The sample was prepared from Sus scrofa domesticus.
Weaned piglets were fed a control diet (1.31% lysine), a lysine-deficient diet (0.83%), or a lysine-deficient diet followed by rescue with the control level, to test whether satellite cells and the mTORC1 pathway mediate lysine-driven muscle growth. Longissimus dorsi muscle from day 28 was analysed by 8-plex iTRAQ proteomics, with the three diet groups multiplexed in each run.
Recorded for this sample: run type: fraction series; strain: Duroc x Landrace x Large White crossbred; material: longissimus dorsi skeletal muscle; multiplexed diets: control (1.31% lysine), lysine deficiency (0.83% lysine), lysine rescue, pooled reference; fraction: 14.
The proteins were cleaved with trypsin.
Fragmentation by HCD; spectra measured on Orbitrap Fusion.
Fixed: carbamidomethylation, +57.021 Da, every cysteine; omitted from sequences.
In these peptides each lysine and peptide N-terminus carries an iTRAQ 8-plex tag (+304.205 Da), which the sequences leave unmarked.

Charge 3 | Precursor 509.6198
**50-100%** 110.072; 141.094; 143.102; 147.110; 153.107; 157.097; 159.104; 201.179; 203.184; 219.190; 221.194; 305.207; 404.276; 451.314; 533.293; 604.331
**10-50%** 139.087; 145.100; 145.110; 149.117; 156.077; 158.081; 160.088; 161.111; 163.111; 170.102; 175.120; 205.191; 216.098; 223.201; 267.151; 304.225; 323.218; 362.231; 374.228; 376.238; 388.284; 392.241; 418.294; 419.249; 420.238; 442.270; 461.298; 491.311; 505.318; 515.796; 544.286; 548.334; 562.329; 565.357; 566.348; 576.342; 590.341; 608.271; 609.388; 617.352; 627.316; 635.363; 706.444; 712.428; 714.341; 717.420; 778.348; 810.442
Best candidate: NNAINMNK
Confidence: weak
Not ruled out: NNALNMNK, weak
Leucine and isoleucine cannot be told apart here.
Precursor neutral mass: 1525.838 Da
Labelled peaks (first sequence): y1 at 451.314 | y2 at 565.357 | y4 at 810.442 | b1 at 419.249 | b2 at 533.293 | b3 at 604.331 | b4 at 717.420 | y2-NH3 at 548.334 | a3 at 576.342